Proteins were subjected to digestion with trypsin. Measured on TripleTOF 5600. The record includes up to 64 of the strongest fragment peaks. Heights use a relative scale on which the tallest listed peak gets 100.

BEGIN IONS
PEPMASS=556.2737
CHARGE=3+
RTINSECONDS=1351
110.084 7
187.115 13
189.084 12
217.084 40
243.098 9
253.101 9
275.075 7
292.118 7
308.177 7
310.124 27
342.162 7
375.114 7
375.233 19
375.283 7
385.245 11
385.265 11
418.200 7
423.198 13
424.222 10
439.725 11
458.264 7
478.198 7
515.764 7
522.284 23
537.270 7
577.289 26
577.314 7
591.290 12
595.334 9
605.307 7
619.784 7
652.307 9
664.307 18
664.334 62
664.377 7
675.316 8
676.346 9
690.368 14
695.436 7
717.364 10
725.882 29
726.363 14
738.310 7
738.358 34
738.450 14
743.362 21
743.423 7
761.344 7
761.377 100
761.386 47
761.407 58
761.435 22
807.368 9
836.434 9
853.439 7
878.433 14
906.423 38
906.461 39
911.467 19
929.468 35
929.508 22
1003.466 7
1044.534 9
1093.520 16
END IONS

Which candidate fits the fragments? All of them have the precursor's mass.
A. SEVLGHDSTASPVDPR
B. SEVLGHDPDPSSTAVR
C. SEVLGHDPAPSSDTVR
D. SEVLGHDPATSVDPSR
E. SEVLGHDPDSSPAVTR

C = SEVLGHDPAPSSDTVR. b and y ions that find a matching peak: 8 for A, 10 for B, 15 for C, 11 for D and 11 for E.

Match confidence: 99%
Fragment assignments: [(189.08, "a2"), (217.08, "b2"), (308.18, "internal LGH"), (375.23, "y3"), (418.20, "b8 2+"), (423.20, "internal LGHD"), (577.29, "y5"), (591.29, "y11 2+"), (605.31, "b6-H2O"), (619.78, "y12 2+"), (664.33, "y6"), (676.35, "y13 2+"), (717.36, "y14-NH3 2+"), (725.88, "y14 2+"), (738.36, "b7"), (743.36, "y7-H2O"), (761.38, "y7"), (878.43, "a9"), (906.42, "b9"), (911.47, "y9-H2O"), (929.47, "y9"), (1003.47, "b10"), (1044.53, "y10")]